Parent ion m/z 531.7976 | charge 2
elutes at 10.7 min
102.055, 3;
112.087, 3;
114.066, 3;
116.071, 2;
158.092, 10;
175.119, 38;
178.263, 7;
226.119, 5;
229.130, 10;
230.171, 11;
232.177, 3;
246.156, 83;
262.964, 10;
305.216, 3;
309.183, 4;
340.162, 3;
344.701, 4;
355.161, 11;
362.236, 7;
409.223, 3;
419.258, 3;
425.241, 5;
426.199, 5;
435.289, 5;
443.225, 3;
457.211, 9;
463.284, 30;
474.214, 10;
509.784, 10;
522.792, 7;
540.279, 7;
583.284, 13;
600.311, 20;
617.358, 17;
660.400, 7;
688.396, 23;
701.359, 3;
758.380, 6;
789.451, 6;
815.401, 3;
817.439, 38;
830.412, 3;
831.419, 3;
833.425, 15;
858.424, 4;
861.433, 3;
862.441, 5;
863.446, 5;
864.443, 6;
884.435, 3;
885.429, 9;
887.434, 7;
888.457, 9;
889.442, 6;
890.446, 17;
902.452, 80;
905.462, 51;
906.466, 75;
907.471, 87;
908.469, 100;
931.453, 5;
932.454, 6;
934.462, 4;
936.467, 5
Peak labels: 175.119 -> y1, 246.156 -> y2, 600.311 -> y6, 701.359 -> y7, 362.236 -> b1, 463.284 -> b2, 617.358 -> b4, 688.396 -> b5, 817.439 -> b6, 158.092 -> y1-NH3, 229.130 -> y2-NH3, 583.284 -> y6-NH3, 435.289 -> a2, 660.400 -> a5, 522.792 -> prec-H2O++, 226.119 -> int(PGA), 355.161 -> int(PGAE), 426.199 -> int(PGAEA), 102.055 -> imm E, 112.087 -> imm R-NH3, 305.216 -> whole tag
Leading candidate: [+304.2071]-GTPGAEAR
Confidence in the match: 0.99
Modifications: a TMTpro tag on the N-terminus
Error: +1.5 ppm
Share of listed intensity explained: 36%
Backbone bonds with an ion: 6 of 7
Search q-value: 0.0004
Precursor neutral mass: 1061.581 Da

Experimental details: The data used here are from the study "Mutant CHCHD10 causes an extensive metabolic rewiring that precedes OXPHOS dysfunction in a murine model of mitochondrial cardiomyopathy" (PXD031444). The sample derives from Mus musculus. Experimental condition: material: heart. The proteins were cleaved with trypsin. Which instrument and fragmentation? Orbitrap Fusion Lumos and HCD.